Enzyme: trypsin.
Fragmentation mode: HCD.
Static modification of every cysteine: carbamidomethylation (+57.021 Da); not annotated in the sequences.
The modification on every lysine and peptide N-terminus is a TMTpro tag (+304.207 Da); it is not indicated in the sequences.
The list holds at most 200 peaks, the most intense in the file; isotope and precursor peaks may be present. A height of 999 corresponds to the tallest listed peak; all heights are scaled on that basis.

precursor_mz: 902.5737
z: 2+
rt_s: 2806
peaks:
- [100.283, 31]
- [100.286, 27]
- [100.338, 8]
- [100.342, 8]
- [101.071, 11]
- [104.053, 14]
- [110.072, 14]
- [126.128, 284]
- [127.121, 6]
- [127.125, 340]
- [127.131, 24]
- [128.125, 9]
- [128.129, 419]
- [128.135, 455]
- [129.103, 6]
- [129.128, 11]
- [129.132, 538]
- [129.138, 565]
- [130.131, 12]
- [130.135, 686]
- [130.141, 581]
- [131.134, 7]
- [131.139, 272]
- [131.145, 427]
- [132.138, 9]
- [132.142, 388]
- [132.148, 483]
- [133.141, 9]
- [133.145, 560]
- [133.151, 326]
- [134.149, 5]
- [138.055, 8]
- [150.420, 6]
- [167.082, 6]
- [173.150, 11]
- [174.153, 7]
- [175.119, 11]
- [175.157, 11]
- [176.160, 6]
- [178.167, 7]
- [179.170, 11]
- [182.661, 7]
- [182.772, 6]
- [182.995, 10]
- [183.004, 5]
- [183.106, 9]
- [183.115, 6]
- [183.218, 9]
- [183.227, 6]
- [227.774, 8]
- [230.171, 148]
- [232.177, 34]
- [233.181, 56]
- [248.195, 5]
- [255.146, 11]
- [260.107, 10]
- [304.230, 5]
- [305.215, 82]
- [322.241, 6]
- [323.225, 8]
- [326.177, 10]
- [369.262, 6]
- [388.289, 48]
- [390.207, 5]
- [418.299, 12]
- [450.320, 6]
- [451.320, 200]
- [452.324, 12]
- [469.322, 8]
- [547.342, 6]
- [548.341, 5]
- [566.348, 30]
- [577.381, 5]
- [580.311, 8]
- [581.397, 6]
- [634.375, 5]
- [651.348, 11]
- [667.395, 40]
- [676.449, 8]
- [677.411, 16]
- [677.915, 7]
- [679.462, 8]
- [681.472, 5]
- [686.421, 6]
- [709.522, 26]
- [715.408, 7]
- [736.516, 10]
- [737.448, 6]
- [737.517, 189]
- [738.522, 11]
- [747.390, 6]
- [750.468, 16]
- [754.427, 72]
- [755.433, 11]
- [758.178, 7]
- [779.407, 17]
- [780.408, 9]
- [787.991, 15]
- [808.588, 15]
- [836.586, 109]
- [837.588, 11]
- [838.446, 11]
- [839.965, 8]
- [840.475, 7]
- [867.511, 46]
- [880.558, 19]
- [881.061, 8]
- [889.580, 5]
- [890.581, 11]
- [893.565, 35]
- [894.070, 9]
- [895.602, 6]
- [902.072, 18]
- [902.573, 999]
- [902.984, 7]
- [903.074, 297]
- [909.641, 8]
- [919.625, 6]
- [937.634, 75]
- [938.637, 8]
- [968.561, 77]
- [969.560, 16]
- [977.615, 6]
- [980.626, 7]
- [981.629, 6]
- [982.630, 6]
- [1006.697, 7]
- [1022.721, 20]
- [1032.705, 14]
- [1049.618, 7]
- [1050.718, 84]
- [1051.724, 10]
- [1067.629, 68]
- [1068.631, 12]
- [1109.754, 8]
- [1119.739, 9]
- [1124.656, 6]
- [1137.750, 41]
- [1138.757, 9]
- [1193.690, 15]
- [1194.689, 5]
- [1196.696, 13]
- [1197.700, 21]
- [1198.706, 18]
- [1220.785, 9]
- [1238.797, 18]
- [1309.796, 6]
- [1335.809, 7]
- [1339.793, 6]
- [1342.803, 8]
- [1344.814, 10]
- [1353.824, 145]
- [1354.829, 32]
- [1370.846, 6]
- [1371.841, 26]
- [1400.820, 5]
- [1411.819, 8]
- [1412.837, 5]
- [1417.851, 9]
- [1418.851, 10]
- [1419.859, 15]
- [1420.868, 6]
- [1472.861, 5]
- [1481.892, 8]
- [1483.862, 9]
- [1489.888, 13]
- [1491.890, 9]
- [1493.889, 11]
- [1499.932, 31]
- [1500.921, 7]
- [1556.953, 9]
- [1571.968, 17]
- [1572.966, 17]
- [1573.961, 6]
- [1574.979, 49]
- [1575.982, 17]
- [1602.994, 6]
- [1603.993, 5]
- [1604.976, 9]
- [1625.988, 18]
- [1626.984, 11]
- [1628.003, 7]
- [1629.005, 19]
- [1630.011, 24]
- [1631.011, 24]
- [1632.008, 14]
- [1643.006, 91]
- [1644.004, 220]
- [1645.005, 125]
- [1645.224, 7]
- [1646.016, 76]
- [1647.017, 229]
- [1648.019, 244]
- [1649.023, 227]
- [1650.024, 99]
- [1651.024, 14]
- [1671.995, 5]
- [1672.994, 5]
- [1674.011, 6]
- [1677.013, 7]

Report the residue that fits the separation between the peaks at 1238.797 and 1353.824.
The interval measures 115.027 and matches aspartate (D), residue mass 115.027.

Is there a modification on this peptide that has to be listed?
Negative.

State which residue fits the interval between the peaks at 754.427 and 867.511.
They sit 113.084 apart, and that matches leucine or isoleucine (L/I) (residue mass 113.084).

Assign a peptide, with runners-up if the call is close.
KVTLSTDK
Estimated probability: 0.99
Competing matches: none close

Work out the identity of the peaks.
126.13: reporter ion, 127.12: reporter ion, 127.13: reporter ion, 127.13: reporter ion, 128.13: reporter ion, 128.13: reporter ion, 128.14: reporter ion, 129.13: reporter ion, 129.13: reporter ion, 129.14: reporter ion, 130.13: reporter ion, 130.14: reporter ion, 130.14: reporter ion, 131.13: reporter ion, 131.14: reporter ion, 131.15: reporter ion, 132.14: reporter ion, 132.14: reporter ion, 132.15: reporter ion, 133.14: reporter ion, 133.15: reporter ion, 133.15: reporter ion, 134.15: reporter ion, 305.22: whole tag, 451.32: y1, 452.32: y1 isotope, 566.35: y2, 667.40: y3, 677.41: b7++, 677.92: b7++ isotope, 709.52: a1, 737.52: b1, 738.52: b1 isotope, 754.43: y4, 755.43: y4 isotope, 808.59: a2, 836.59: b2, 837.59: b2 isotope, 867.51: y5, 893.57: precursor-H2O++, 894.07: precursor-H2O++ isotope, 902.57: precursor++, 903.07: precursor++ isotope, 909.64: a3, 919.63: b3-H2O, 937.63: b3, 938.64: b3 isotope, 968.56: y6, 969.56: y6 isotope, 1022.72: a4, 1032.71: b4-H2O, 1049.62: y7-H2O, 1050.72: b4, 1051.72: b4 isotope, 1067.63: y7, 1068.63: y7 isotope, 1109.75: a5, 1119.74: b5-H2O, 1137.75: b5, 1138.76: b5 isotope, 1220.79: b6-H2O, 1238.80: b6, 1335.81: b7-H2O, 1353.82: b7, 1354.83: b7 isotope

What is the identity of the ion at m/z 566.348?
At m/z 566.348: y2, corresponding to the last 2 residues (DK), charge 1+.